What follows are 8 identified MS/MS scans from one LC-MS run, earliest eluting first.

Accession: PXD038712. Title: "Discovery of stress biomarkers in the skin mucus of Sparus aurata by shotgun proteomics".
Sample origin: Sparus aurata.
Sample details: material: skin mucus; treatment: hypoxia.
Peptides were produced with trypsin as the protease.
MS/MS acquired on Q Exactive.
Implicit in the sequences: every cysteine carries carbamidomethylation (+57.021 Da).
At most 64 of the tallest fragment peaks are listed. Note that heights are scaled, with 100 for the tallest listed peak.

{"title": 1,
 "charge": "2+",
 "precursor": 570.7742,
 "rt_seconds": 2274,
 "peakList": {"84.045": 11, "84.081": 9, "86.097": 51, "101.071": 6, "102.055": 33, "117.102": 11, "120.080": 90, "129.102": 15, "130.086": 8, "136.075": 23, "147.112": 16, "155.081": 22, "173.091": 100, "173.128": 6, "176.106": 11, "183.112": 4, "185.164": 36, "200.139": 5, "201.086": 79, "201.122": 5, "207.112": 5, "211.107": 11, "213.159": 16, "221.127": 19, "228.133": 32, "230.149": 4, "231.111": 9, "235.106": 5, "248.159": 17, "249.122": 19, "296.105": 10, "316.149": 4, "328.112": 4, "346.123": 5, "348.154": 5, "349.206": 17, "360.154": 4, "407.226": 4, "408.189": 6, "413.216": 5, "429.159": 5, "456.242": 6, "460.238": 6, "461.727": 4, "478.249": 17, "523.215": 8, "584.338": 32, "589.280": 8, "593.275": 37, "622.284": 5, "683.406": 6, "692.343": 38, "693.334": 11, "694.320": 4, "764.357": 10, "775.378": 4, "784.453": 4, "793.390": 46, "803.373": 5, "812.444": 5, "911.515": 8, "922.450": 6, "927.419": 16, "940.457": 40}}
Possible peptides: {"AEFTVDETTK": "99%"}
Elemental formula: C49H77N11O20
Bonds covered: 8 of 9
Assigned peaks:
84.045: imm(E-H2O)
84.081: imm(K-NH3)
102.055: imm(E)
120.080: imm(F)
129.102: y1-H2O
130.086: y1-NH3
147.112: y1
173.091: a2
173.128: int TV-CO
183.112: int TV-H2O
201.086: b2
201.122: int TV
221.127: int FT-CO
230.149: y2-H2O
231.111: int FT-H2O
248.159: y2
249.122: int FT
316.149: int TVD
328.112: int DET-H2O
346.123: int DET
348.154: b3
349.206: y3
460.238: y4-H2O
461.727: y8-H2O++
478.249: y4
593.275: y5
692.343: y6
775.378: y7-H2O
793.390: y7
922.450: y8-H2O
940.457: y8

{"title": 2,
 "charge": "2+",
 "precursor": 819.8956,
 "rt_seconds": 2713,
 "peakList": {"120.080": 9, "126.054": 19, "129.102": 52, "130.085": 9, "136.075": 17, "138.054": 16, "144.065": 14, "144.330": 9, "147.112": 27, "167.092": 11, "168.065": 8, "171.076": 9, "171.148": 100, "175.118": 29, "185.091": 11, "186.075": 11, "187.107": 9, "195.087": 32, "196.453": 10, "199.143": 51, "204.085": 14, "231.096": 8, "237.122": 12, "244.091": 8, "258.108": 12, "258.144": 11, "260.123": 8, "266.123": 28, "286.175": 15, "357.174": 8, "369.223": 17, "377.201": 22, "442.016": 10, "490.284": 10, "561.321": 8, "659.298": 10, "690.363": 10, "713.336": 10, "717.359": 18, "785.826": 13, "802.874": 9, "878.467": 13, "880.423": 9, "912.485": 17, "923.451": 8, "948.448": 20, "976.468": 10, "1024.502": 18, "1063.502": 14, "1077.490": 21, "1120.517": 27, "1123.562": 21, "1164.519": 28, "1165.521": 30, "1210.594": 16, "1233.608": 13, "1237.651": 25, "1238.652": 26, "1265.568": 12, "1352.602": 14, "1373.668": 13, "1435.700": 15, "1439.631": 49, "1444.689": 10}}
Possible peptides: {"GHAYSVTGTAQVEYR": "95%"}
Elemental formula: C71H107N21O24
Bonds covered: 7 of 14
Assigned peaks:
136.075: imm(Y)
167.092: a2
175.118: y1
195.087: b2
266.123: b3
923.451: y8
1024.502: y9
1123.562: y10
1210.594: y11
1373.668: y12
1444.689: y13
Apparently also in the isolation window: VVSSTSEEEEALTEK, 2+, precursor 819.39. Ions: y1 147.112, b2 199.143, b3 286.175, y3 377.201, y4 490.284, y5 561.321, y6 690.363, y8 948.448, y9 1077.490, y10 1164.519, y11 1265.568, y12 1352.602, y13 1439.631

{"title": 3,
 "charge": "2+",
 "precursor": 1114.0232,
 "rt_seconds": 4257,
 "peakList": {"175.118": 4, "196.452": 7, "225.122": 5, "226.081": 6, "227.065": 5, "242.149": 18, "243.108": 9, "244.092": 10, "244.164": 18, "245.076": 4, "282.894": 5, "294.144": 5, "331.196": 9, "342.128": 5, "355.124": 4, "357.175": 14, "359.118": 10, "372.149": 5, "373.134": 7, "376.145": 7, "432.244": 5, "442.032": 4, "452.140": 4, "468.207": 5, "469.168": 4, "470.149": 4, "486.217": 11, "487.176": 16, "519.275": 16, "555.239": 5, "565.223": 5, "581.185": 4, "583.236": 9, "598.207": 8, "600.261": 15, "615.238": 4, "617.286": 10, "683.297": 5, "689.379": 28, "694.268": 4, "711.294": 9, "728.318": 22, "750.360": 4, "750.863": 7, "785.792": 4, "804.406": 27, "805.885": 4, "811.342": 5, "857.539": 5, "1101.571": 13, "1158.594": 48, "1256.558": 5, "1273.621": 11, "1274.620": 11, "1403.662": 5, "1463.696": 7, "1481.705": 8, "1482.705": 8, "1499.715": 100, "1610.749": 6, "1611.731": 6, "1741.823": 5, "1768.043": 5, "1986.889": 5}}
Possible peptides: {"IQDENQPEDGPSIDGLSTSPK": "99%"}
Elemental formula: C92H147N25O39
Bonds covered: 14 of 20
Assigned peaks:
225.122: b2-NH3
227.065: int DE-H2O
242.149: b2
243.108: int NQ
244.092: int QD
244.164: y2
245.076: int DE
331.196: y3
342.128: int PED
355.124: int QDE-H2O
357.175: b3
359.118: int DEN
372.149: int ENQ
373.134: int QDE
432.244: y4
468.207: b4-H2O
486.217: b4
487.176: int QDEN
519.275: y5
583.236: b5-NH3
600.261: b5
689.379: y7
711.294: b6-NH3
728.318: b6
750.360: y15++
750.863: y15++ iso1
804.406: y8
1101.571: y11
1158.594: y12
1273.621: y13
1274.620: y13 iso1
1481.705: y15-H2O
1482.705: y15-H2O iso1
1499.715: y15
1610.749: y16-NH3
1741.823: y17

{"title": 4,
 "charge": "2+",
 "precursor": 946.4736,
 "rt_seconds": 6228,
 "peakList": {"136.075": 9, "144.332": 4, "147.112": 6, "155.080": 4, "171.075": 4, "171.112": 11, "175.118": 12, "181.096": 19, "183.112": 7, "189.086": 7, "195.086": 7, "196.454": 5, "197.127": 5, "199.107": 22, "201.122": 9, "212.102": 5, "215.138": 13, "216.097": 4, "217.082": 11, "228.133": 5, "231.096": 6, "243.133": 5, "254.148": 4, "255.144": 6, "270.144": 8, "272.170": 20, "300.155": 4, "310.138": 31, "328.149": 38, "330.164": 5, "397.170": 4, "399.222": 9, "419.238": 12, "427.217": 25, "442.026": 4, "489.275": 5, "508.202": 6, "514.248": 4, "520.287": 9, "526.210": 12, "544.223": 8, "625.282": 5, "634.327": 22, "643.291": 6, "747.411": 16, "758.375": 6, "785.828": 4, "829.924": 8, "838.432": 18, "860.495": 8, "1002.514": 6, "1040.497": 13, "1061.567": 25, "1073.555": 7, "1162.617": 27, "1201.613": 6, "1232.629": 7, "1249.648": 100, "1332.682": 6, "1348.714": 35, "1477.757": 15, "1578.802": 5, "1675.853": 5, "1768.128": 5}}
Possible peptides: {"SEPTEVSTNSLINTFPR": "99%"}
Elemental formula: C81H130N22O30
Bonds covered: 14 of 16
Assigned peaks:
171.112: int PT-CO
175.118: y1
181.096: int PT-H2O
183.112: int SL-H2O
189.086: a2
199.107: int PT
201.122: int SL
216.097: int TN
217.082: b2
228.133: int IN
231.096: int TE
255.144: y2-NH3
272.170: y2
310.138: int EPT-H2O
328.149: int EPT
330.164: int TEV
397.170: b4-H2O
419.238: y3
427.217: int PTEV
514.248: int PTEVS
520.287: y4
526.210: b5-H2O
544.223: b5
625.282: b6-H2O
634.327: y5
643.291: b6
747.411: y6
829.924: y15-NH3++
838.432: y15++
860.495: y7
1061.567: y9
1162.617: y10
1232.629: y11-NH3
1249.648: y11
1348.714: y12
1477.757: y13
1578.802: y14
1675.853: y15

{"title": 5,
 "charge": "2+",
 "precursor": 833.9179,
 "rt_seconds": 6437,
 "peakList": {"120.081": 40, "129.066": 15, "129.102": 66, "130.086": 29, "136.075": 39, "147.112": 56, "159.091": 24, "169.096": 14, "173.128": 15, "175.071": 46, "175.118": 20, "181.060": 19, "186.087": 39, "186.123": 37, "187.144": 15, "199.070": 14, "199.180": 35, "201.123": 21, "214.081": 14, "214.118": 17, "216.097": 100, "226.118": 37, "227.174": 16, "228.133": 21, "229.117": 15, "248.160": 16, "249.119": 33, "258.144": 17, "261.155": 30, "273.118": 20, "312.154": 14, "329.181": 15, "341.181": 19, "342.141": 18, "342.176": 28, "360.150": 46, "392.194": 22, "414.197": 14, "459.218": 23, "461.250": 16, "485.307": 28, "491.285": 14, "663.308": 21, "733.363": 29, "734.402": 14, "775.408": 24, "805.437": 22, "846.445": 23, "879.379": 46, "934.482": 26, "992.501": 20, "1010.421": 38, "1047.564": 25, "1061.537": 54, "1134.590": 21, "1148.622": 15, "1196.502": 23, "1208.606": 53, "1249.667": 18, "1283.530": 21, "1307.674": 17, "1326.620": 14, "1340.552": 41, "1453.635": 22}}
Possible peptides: {"SSGQVFSQINNLMNK": "99%"}
Elemental formula: C70H115N21O24S
Bonds covered: 9 of 14
Assigned peaks:
120.081: imm(F)
129.102: y1-H2O
130.086: y1-NH3
147.112: y1
175.071: b2
214.081: b3-H2O
261.155: y2
273.118: int SGQ
342.141: b4-H2O
342.176: int INN
360.150: b4
392.194: y3
459.218: b5
733.363: y6
846.445: y7
1061.537: y9
1208.606: y10
1307.674: y11
Apparently also in the isolation window: SQLGSWMSESDWQK, 2+, precursor 834.87. Ions: b2 216.097, b3 329.181, y3 461.250, y5 663.308, y7 879.379, y8 1010.421, y9 1196.502, y10 1283.530, y11 1340.552, y12 1453.635

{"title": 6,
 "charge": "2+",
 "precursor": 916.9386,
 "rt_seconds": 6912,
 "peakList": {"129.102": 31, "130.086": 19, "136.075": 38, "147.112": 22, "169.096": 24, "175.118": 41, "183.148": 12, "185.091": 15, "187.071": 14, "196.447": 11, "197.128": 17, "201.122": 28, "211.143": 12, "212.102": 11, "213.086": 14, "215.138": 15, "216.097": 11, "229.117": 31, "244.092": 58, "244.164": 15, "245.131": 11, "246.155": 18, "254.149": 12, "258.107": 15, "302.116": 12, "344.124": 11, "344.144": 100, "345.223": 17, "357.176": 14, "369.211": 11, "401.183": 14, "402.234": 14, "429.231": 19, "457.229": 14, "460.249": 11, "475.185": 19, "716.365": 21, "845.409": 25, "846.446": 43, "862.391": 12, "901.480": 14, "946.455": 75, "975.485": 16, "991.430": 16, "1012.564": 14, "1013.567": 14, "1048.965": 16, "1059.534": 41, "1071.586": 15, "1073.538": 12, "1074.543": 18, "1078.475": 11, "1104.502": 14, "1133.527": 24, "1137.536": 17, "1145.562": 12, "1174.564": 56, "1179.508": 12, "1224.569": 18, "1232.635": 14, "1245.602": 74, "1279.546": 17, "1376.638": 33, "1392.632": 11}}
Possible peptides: {"IDDLMADITEQQDVAR": "99%"}
Elemental formula: C75H125N21O30S
Bonds covered: 13 of 15
Assigned peaks:
175.118: y1
187.071: int AD
197.128: int IT-H2O
201.122: a2
215.138: int IT
216.097: int QD-CO
229.117: b2
244.092: int QD
245.131: int LM
246.155: y2
258.107: int EQ
344.144: b3
345.223: y3
429.231: a4
457.229: b4
460.249: y4
475.185: int DDLM
716.365: y6
845.409: y7
946.455: y8
1059.534: y9
1174.564: y10
1245.602: y11
1376.638: y12

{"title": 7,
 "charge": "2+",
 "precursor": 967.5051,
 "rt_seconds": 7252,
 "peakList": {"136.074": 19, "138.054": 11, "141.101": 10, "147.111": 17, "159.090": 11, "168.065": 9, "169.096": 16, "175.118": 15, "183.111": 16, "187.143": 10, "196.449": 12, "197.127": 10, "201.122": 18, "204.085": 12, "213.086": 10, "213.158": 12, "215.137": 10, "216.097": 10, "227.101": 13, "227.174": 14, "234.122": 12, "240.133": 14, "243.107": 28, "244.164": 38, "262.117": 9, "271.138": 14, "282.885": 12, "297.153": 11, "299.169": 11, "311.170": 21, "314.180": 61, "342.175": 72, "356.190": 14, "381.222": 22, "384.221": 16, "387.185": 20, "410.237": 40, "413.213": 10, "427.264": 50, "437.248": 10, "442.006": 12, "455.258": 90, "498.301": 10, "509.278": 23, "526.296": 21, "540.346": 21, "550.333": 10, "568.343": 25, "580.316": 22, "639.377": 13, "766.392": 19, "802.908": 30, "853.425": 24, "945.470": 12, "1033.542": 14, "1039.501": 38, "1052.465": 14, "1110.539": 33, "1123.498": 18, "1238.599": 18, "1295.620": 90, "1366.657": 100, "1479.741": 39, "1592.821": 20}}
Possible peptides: {"AGGGVLIAGQAWSWAGAHPK": "99%"}
Elemental formula: C89H132N26O23
Bonds covered: 15 of 19
Assigned peaks:
147.111: y1
159.090: imm(W)
213.158: int VL
227.174: int LI
243.107: b4
244.164: y2
271.138: int GGGV
314.180: a5
342.175: b5
381.222: y3
427.264: a6
437.248: b6-H2O
455.258: b6
509.278: y5
540.346: a7
550.333: b7-H2O
568.343: b7
580.316: y6
639.377: b8
766.392: y7
853.425: y8
1039.501: y9
1110.539: y10
1238.599: y11
1295.620: y12
1366.657: y13
1479.741: y14
1592.821: y15

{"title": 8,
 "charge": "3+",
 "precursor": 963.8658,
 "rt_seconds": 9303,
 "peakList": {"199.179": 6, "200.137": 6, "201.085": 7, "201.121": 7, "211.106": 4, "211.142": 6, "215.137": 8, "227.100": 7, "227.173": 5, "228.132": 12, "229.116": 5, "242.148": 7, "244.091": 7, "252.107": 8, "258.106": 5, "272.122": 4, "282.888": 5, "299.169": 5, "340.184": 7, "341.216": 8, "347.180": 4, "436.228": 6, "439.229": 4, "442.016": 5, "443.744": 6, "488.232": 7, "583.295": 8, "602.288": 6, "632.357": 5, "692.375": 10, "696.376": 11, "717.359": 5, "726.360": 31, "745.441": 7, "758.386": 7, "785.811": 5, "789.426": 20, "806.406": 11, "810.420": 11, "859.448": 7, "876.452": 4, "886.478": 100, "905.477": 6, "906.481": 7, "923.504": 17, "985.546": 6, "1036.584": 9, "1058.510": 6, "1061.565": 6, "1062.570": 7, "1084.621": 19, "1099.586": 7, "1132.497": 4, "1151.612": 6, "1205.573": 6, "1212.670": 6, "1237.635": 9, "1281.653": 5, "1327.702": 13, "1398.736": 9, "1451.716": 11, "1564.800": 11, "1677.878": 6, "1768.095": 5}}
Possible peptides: {"HNLAFINILDENGLLINVPPPFLGMK": "99%"}
Elemental formula: C135H213N33O35S
Bonds covered: 16 of 25
Assigned peaks:
199.179: int IL-CO
200.137: int NL-CO
201.121: int LD-CO
227.173: int IL
228.132: int NL
229.116: int LD
244.091: int EN
252.107: b2
299.169: int NLA
341.216: int INI
347.180: b3-H2O
436.228: b4
439.229: int PPPF
443.744: y8++
583.295: b5
692.375: y6
696.376: b6
717.359: b13-H2O++
726.360: b13++
789.426: y7
810.420: b7
886.478: y8
906.481: b8-NH3
923.504: b8
985.546: y9
1036.584: b9
1099.586: y10
1151.612: b10
1212.670: y11
1451.716: b13
1564.800: b14
1677.878: b15